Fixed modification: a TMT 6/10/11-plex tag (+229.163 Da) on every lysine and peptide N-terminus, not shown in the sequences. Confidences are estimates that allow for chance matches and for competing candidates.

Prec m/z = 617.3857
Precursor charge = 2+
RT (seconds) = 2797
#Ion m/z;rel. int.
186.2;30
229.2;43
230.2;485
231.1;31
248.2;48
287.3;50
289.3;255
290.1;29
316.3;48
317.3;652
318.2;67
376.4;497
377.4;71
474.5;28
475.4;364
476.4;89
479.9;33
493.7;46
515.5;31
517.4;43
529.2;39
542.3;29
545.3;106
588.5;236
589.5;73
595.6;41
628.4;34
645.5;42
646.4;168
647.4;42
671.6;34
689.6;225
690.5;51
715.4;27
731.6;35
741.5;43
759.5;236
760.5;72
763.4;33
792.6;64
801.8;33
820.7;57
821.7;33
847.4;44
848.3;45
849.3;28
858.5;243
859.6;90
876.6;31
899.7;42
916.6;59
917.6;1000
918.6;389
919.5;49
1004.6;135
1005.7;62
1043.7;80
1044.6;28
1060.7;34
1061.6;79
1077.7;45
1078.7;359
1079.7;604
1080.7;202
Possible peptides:
1) SPMTLVK - secure, 99%
PTMs: only the fixed ones | Formula: C50[13C]8H102N10[15N]2O14S | Monoisotopic mass: 1232.7568 Da | Bonds covered: 6 of 6 | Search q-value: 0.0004 | Organism: Homo sapiens | Measured neutral mass: 1232.757 Da
Ions assigned: {"289.3": "a1", "317.3": "b1", "376.4": "y1", "377.4": "y1 isotope", "475.4": "y2", "476.4": "y2 isotope", "517.4": "a3", "545.3": "b3", "588.5": "y3", "589.5": "y3 isotope", "628.4": "b4-18", "646.4": "b4", "647.4": "b4 isotope", "671.6": "y4-18", "689.6": "y4", "690.5": "y4 isotope", "741.5": "b5-18", "759.5": "b5", "760.5": "b5 isotope", "820.7": "y5", "821.7": "y5 isotope", "858.5": "b6", "859.6": "b6 isotope", "899.7": "y6-18", "917.6": "y6", "918.6": "y6 isotope"}

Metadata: The biological material was derived from Homo sapiens. The sample: extract: KDM4C chromatin immunoprecipitation (RIME). enzyme=trypsin. Fragment spectra were generated by CID and measured on LTQ Orbitrap Velos. Fragment m/z values are accurate only to about 0.5.